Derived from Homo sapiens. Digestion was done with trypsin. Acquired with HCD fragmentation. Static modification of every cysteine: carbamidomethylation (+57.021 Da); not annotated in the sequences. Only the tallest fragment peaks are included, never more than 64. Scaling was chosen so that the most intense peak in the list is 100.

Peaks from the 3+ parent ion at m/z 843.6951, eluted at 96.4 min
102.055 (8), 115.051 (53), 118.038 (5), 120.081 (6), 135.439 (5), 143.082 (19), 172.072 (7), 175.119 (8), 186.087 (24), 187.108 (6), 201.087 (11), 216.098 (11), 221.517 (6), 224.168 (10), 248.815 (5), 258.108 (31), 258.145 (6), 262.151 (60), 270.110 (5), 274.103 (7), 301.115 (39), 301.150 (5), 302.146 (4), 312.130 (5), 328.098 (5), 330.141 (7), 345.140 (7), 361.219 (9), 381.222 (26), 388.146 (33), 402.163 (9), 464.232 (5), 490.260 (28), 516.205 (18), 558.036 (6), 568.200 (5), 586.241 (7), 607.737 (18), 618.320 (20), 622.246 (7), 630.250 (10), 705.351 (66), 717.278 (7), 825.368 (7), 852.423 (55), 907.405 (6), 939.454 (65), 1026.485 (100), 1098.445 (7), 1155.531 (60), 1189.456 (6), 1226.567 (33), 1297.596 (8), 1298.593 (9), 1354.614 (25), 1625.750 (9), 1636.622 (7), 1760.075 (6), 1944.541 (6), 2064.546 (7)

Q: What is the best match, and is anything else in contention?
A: (carb)-AADSQNSGEGNTGAAESSFSQEVSR
Est. probability: 99%
Could also be: nothing close

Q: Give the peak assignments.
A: 102.055 = immonium E, 115.051 = b1, 120.081 = immonium F, 143.082 = AA internal, 172.072 = GN internal, 175.119 = y1, 186.087 = b2, 187.108 = VS internal, 201.087 = AE internal, 216.098 = SQ internal, 258.108 = QE internal, 262.151 = y2, 274.103 = ADS internal, 301.115 = b3, 301.150 = y5-NH3^2, 312.130 = SQN-H2O internal, 330.141 = SQN internal, 345.140 = SQE internal, 361.219 = y3, 388.146 = b4, 402.163 = ADSQ internal, 490.260 = y4, 516.205 = b5, 618.320 = y5, 630.250 = b6, 705.351 = y6, 717.278 = b7, 852.423 = y7, 939.454 = y8, 1026.485 = y9, 1155.531 = y10, 1226.567 = y11, 1297.596 = y12, 1298.593 = y12+i, 1354.614 = y13